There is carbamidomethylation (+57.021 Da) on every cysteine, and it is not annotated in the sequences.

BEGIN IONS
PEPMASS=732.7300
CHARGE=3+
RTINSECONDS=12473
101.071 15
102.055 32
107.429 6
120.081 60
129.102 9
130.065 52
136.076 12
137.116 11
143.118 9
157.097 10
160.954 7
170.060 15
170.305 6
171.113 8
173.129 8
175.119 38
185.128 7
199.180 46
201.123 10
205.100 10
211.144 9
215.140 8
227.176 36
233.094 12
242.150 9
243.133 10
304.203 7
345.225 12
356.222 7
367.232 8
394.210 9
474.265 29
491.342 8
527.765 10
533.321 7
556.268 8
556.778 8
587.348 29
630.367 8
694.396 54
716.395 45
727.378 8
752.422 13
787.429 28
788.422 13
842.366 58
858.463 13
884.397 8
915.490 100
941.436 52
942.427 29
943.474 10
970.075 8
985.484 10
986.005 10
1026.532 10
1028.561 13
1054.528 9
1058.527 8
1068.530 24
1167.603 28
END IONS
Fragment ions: y1 (175.12), y3 (345.23), y4 (474.27), y5 (587.35), y6 (716.40), y7 (787.43), y8 (858.46), y9 (915.49), y10 (1028.56), b2 (227.18), b10 (1068.53), b11 (1167.60), a2 (199.18), internal LG-CO (143.12), internal LG (171.11), internal LP (211.14), internal EL-CO (215.14), internal LGA (242.15), internal EL (243.13), internal PPAQ (394.21), Q immonium (101.07), E immonium (102.06), F immonium (120.08)
Suggested sequence: LLPPAQDGFEVLGAAELEAVR as its M+1 isotope 0.90
PTMs: none
Calculated mass: 2194.1634 Da
Matched intensity: 53%
Backbone bonds with an ion: 11 of 20
Protein's organism: Homo sapiens
Precursor neutral mass: 2195.168 Da (M+1 peak)

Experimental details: Origin (species): Homo sapiens. Sample conditions: material: formalin-fixed paraffin-embedded tumor tissue; clinical group: diffuse large B-cell lymphoma; mixed: patient tumor and super-SILAC cell line standard; extract: tryptic peptides, strong anion exchange fractionation. The digestion used trypsin. MS2 fragmentation method: HCD.